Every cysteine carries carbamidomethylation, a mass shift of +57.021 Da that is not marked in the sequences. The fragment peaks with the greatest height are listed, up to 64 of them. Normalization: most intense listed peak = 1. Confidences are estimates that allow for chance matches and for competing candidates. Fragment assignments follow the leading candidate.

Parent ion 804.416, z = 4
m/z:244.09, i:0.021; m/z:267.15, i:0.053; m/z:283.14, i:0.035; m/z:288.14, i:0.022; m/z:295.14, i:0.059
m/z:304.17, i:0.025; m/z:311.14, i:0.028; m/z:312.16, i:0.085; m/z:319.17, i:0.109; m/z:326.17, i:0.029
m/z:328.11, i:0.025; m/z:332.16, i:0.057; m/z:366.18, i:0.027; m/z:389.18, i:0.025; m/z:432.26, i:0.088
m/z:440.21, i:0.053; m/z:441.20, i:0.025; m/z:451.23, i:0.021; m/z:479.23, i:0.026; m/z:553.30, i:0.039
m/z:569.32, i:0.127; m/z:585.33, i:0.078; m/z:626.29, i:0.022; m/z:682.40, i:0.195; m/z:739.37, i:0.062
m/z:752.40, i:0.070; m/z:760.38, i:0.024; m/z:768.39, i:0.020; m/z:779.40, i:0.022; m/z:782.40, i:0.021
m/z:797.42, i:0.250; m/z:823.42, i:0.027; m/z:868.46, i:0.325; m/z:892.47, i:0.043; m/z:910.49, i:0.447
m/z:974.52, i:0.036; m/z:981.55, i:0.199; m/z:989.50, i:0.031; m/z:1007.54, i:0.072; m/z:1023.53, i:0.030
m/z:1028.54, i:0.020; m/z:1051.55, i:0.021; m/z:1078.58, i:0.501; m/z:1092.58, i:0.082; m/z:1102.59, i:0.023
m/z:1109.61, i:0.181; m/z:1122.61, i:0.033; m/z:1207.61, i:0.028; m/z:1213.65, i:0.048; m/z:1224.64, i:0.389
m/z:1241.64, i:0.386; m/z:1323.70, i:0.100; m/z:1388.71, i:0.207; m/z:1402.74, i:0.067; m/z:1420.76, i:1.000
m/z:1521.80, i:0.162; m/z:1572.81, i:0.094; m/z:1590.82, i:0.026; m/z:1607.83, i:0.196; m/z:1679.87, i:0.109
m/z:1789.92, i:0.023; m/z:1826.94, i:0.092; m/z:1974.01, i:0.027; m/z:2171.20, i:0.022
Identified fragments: 1420.76 -> y13+, 1078.58 -> b10+, 910.49 -> b8+, 1224.64 -> y11+, 1241.64 -> b11+, 868.46 -> y8+, 1388.71 -> b12+, 981.55 -> y9+, 1607.83 -> parent++, 682.40 -> y6+, 1109.61 -> y10+, 1521.80 -> y14+, 569.32 -> y5+, 319.17 -> y3+, 1679.87 -> y16+, 1323.70 -> y12+, 1826.94 -> y17+, 432.26 -> y4+, 312.16 -> int. PVD, 1092.58 -> y10-NH3+, 585.33 -> b5+, 1007.54 -> b9+, 752.40 -> y14-H2O++, 1402.74 -> y13-H2O+, 295.14 -> int. FF, 332.16 -> int. PAY, 267.15 -> int. FF-CO, 440.21 -> int. PVDQ, 1213.65 -> a11+, 892.47 -> b8-H2O+, 553.30 -> int. PVDQL, 283.14 -> int. YF-CO, 326.17 -> int. PDL, 311.14 -> int. YF, 1207.61 -> y11-NH3+, 1974.01 -> y18+, 366.18 -> int. FFA, 1590.82 -> y15-H2O+, 479.23 -> int. PAYF, 328.11 -> int. DPD, 779.40 -> b7-H2O+, 244.09 -> int. DQ, 768.39 -> b13++
Candidate peptides:
1. KLVEDPDLPAYFFASTPVDQLADLHLGSR	confident, 99%
Theoretical neutral mass: 3213.6346 Da
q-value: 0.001
Source protein: Phosphoenolpyruvate carboxylase (ppc, A0ABY3Z4W4)
Protein positions: 711-739

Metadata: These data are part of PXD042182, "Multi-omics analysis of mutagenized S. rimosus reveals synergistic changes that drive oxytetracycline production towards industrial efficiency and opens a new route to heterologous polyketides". The material is from Streptomyces rimosus subsp. rimosus. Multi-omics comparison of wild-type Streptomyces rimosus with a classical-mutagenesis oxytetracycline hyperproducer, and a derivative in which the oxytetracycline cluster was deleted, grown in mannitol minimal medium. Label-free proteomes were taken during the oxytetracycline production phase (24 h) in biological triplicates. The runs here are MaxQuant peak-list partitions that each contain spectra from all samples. The sample: material: cells. Protein cleavage by trypsin. Spectrometer: Q Exactive HF. The software merged each recognised isotope cluster into one peak at charge 1.